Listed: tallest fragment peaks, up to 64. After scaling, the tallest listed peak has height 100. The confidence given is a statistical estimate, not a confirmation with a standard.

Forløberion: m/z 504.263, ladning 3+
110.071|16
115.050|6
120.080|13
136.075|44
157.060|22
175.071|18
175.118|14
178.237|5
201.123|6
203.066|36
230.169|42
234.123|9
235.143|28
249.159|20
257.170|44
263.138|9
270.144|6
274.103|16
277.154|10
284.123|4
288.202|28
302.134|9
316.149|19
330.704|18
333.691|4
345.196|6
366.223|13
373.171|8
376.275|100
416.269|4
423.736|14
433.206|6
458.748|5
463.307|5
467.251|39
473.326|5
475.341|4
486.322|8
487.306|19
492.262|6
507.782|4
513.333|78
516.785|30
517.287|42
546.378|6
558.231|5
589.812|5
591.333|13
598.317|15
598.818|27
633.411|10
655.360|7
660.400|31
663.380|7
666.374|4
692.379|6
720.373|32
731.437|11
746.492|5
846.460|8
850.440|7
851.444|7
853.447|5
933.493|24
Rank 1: SDLYVSDAFHK[+229.1629]
Assignment confidence: 0.99
Modified residues: a TMT 6/10/11-plex tag on K11
Calculated mass: 1509.7666 Da
Intensity explained: 67%
Backbone bonds with an ion: 9 of 10
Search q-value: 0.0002
Precursor neutral mass: 1509.767 Da
Residues the ladder does not order: S1-D2
Assigned peaks: 110.07 -> Imm-H; 120.08 -> Imm-F; 136.08 -> Imm-Y; 175.07 -> a2; 203.07 -> b2; 230.17 -> tag ion; 235.14 -> int(YV-CO); 249.16 -> int(LY-CO); 257.17 -> y2++; 263.14 -> int(YV); 274.10 -> int(SDA); 277.15 -> int(LY); 284.12 -> int(VSD-H2O); 302.13 -> int(VSD); 316.15 -> b3; 330.70 -> y3++; 366.22 -> y4++; 373.17 -> int(VSDA); 376.28 -> y1; 423.74 -> y5++; 467.25 -> y6++; 507.78 -> y7-H2O++; 513.33 -> y2; 516.79 -> y7++; 598.32 -> y8++; 660.40 -> y3; 731.44 -> y4; 846.46 -> y5; 933.49 -> y6

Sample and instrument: The sample was taken from Felis catus. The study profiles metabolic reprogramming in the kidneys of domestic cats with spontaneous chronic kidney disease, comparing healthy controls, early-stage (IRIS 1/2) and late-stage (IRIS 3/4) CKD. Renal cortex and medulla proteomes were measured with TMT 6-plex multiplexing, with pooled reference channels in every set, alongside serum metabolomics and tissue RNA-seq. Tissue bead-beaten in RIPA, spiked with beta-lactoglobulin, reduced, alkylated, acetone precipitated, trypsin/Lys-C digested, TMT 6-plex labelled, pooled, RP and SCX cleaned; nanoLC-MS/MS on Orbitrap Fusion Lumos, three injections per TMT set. Conditions of this sample: material: kidney cortex. Proteins were cut into peptides with trypsin. Instrument for these spectra: Orbitrap Fusion Lumos.